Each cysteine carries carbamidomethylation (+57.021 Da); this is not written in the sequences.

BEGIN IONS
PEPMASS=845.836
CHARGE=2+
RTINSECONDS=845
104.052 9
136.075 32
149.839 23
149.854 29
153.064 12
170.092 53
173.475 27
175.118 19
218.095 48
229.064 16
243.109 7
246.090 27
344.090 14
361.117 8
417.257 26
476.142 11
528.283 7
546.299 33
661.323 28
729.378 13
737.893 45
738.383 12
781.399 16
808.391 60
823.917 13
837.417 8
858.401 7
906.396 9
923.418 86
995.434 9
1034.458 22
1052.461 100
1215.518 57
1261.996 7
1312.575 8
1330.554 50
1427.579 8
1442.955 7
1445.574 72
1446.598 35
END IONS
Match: NMDDYEDFDEK[+114.0429]R
Match confidence: 99%
Monoisotopic mass: 1689.6577 Da; Backbone bonds with an ion: 10 of 11; From protein: G-protein coupled receptor-associated protein LMBRD2 (Lmbrd2, Q8C561); Species: Mus musculus; Precursor neutral mass: 1689.657 Da; Residues whose order the peaks leave open: N1-M2
Ion assignments:
175.118 y1
417.257 y2
546.299 y3
661.323 y4
808.391 y5
923.418 y6
1052.461 y7
1215.518 y8
1330.554 y9
1445.574 y10
246.090 b2
361.117 b3
476.142 b4
528.283 y3-H2O
906.396 y6-NH3
1034.458 y7-H2O
1427.579 y10-H2O
229.064 b2-NH3
344.090 b3-NH3
218.095 a2
104.052 M immonium
136.075 Y immonium

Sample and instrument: Biological source: Mus musculus. The sample: material: liver tissue; health: hepatocellular carcinoma. Enzyme used for proteolysis: trypsin. The fragmentation method was HCD, and the measurements were made on Orbitrap Fusion.